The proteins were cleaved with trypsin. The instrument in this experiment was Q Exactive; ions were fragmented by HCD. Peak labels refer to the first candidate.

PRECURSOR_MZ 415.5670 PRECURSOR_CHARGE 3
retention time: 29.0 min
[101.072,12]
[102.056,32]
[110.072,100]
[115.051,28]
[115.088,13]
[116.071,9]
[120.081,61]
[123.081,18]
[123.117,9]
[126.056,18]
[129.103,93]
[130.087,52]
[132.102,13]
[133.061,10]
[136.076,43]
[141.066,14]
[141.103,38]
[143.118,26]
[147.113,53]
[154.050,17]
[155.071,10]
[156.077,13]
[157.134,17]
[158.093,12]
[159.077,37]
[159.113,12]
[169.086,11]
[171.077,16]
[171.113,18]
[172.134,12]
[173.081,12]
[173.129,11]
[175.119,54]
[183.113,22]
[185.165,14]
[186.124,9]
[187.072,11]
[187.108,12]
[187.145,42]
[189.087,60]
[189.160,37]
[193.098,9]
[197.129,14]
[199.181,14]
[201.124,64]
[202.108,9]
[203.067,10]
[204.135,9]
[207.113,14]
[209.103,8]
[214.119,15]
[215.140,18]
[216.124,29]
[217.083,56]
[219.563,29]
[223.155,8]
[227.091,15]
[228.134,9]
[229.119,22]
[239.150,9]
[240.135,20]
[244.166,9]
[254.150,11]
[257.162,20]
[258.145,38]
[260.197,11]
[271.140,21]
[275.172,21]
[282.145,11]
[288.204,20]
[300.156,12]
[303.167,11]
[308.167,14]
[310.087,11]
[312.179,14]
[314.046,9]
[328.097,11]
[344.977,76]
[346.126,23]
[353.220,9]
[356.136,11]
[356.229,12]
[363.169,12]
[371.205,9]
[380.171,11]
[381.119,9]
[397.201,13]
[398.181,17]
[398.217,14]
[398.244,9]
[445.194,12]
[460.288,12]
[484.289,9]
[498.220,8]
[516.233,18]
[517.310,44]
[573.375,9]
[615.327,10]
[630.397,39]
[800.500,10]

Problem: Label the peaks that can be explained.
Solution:
| m/z | ion |
|---|---|
| 101.07 | imm. Q |
| 102.06 | imm. E |
| 129.10 | y1-H2O |
| 130.09 | y1-NH3 |
| 147.11 | y1 |
| 189.09 | a2 |
| 217.08 | b2 |
| 257.16 | y2-H2O |
| 258.15 | y2-NH3 |
| 275.17 | y2 |
| 282.15 | int. EVA-H2O |
| 300.16 | int. EVA |
| 346.13 | b3 |
| 445.19 | b4 |
| 484.29 | int. LK[GG]Q |
| 498.22 | b5-H2O |
| 516.23 | b5 |
| 517.31 | y3 |
| 630.40 | y4 |
| 800.50 | y6 |

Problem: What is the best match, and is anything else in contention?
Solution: SEEVAVLK[GG]QK
Posterior probability: 99%

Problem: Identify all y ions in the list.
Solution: y1, y2, y3, y4 and y6.